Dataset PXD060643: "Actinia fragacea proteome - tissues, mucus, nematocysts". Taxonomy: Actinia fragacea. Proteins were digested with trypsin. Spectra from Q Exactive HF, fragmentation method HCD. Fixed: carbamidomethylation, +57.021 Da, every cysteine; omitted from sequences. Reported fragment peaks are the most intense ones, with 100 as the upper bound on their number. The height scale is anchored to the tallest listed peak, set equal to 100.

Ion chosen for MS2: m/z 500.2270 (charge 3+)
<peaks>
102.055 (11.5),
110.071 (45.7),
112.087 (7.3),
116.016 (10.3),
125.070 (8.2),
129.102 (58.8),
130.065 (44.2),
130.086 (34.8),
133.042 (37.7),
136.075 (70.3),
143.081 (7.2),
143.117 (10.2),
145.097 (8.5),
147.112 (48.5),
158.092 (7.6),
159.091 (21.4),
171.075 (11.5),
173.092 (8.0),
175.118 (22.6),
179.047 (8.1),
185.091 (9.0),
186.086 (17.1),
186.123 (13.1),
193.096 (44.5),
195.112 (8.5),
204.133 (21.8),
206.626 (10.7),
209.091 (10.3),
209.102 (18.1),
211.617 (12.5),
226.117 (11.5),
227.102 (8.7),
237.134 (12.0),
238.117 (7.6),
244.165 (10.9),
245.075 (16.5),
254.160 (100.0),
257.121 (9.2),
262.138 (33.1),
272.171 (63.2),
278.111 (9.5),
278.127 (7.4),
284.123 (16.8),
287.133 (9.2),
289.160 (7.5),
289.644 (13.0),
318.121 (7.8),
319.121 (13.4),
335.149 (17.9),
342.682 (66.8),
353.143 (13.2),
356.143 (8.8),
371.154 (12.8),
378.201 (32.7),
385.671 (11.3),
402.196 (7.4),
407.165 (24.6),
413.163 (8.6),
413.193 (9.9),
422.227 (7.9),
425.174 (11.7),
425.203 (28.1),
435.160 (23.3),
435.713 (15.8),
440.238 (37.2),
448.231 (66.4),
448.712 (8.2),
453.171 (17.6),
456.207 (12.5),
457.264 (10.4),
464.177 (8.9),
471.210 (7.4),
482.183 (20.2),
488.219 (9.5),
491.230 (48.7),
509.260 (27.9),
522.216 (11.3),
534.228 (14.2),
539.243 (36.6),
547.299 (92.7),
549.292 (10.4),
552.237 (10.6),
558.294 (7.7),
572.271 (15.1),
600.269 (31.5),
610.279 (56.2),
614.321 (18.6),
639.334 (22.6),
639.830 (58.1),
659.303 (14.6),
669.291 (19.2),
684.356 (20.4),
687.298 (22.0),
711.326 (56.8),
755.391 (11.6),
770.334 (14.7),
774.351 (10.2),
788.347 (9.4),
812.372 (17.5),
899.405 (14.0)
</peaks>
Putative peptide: RPWCSTTANYDK - firm, 99%
Modifications: only the fixed ones
Error: -5.3 ppm
Explained intensity: 40%
Bond coverage: 10 of 11
Fragment assignments: 147.112: y1, 262.138: y2, 425.203: y3, 539.243: y4, 610.279: y5, 711.326: y6, 812.372: y7, 899.405: y8, 254.160: b2, 440.238: b3, 600.269: b4, 687.298: b5, 788.347: b6, 129.102: y1-H2O, 130.086: y1-NH3, 522.216: y4-NH3, 237.134: b2-NH3, 422.227: b3-H2O, 211.617: b3-H2O 2+, 669.291: b5-H2O, 335.149: b5-H2O 2+, 770.334: b6-H2O, 385.671: b6-H2O 2+, 572.271: a4, 659.303: a5, 287.133: TAN internal, 464.177: ANYD internal, 112.087: imm. R-NH3, 133.042: imm. C(cam), 136.075: imm. Y, 159.091: imm. W